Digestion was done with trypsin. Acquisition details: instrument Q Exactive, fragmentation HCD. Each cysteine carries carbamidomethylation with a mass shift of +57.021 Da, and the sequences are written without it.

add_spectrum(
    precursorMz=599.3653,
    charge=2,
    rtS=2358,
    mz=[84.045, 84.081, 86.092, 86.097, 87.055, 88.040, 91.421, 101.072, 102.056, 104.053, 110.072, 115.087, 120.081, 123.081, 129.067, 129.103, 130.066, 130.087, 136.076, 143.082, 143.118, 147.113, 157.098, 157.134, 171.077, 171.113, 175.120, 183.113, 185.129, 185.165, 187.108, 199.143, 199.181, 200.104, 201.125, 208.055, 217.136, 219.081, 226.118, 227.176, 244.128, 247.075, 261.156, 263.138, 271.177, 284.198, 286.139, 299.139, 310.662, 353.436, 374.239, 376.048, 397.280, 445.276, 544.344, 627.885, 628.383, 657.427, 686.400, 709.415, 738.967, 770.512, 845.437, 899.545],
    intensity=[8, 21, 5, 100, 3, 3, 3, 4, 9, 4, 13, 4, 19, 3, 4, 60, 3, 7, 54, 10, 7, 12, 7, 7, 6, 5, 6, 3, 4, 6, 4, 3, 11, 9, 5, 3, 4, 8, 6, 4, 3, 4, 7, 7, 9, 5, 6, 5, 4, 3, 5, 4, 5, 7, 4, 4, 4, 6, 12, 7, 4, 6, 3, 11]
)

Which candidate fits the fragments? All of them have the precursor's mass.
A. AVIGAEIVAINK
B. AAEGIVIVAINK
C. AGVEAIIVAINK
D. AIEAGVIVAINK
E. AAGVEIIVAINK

Choice E, AAGVEIIVAINK. Number of matched b and y ions: 8 for A, 7 for B, 8 for C, 7 for D and 10 for E.

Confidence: 99%
Ions assigned: immonium L/I at 86.097, y1-18 at 129.103, immonium K-17 at 84.081, y1 at 147.113, y8 at 899.545, b2 at 143.082, immonium E at 102.056, b3 at 200.104, immonium E-18 at 84.045, y4 at 445.276, y1-17 at 130.087, y2 at 261.156, y6 at 657.427, y7 at 770.512, internal GVE at 286.139, y3 at 374.239, internal IVA at 284.198, internal IIVA at 397.280, a2 at 115.087, y5 at 544.344, y2-17 at 244.128, immonium N at 87.055